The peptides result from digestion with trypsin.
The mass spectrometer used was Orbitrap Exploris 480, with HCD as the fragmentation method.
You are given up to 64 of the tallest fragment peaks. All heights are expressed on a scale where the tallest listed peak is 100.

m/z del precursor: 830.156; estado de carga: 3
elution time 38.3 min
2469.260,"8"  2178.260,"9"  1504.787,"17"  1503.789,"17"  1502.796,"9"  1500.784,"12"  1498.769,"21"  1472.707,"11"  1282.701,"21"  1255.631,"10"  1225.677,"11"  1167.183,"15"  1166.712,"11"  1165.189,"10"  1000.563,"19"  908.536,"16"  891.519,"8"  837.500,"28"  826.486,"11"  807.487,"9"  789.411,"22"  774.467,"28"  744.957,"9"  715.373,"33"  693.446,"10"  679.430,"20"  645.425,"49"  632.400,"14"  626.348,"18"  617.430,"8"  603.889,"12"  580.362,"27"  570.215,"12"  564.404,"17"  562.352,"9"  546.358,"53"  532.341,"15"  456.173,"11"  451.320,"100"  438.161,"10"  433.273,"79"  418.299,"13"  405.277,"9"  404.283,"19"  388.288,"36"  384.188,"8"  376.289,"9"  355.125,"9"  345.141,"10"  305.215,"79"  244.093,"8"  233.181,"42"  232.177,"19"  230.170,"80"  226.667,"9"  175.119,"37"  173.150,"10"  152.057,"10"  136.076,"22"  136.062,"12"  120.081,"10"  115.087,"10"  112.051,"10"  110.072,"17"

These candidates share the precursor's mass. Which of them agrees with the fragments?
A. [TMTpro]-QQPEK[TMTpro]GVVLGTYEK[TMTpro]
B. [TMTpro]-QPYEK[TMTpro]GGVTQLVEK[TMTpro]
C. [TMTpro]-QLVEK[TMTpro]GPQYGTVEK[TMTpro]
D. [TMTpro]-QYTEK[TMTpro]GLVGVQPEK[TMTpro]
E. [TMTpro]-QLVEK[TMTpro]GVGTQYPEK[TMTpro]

C, namely [TMTpro]-QLVEK[TMTpro]GPQYGTVEK[TMTpro].

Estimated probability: 99%
Annotated peaks:
136.076: immonium Y
305.215: intact tag
405.277: a1+
433.273: b1+
451.320: y1+
546.358: b2+
562.352: y2-H2O+
580.362: y2+
603.889: b5++
617.430: a3+
632.400: b6++
645.425: b3+
679.430: y3+
744.957: b8++
774.467: b4+
826.486: b9++
837.500: y5+
1000.563: y6+
1225.677: y8+
1282.701: y9+